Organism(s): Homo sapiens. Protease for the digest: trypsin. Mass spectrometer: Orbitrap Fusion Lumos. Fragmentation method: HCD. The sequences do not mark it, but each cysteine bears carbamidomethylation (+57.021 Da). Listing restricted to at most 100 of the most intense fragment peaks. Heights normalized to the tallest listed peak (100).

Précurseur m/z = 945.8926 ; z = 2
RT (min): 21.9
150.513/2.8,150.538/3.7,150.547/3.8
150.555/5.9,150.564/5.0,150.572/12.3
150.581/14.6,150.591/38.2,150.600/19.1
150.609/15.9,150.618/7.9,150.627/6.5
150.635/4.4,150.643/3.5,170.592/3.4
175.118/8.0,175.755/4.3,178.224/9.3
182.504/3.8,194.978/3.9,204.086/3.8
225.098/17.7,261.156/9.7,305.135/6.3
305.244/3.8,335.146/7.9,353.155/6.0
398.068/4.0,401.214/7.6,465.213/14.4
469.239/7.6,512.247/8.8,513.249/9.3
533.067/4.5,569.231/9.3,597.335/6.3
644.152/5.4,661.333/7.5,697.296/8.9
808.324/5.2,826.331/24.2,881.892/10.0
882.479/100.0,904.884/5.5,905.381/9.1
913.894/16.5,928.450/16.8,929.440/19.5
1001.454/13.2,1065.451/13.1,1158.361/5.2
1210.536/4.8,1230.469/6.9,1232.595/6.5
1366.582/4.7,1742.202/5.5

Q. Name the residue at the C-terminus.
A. That is lysine (K).

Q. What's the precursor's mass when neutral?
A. Neutral mass: 1889.771 Da; formula: (m/z − 1.00728) × 2.

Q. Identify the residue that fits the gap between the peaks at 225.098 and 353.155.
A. Measured gap 128.057 versus residue mass 128.059: a match to glutamine (Q).

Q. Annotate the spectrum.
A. y2 261.16, y4 465.21, y6 661.33, y9 1065.45, b2 225.10, b3 353.16, b5 569.23, b6 697.30, b7 826.33, y4-CH4SO 401.21, y6-CH4SO 597.34, y9-CH4SO 1001.45, b3-H2O 335.15, b7-H2O 808.32, b8-H2O 905.38, prec-CH4SO²⁺ 913.89

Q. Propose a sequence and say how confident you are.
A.
1) HSQTDQEPM[Oxidation]CPVGM[Oxidation]NK	99%

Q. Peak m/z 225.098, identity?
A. That's b2 at m/z 225.098, in other words the first 2 residues (HS), charge 1+.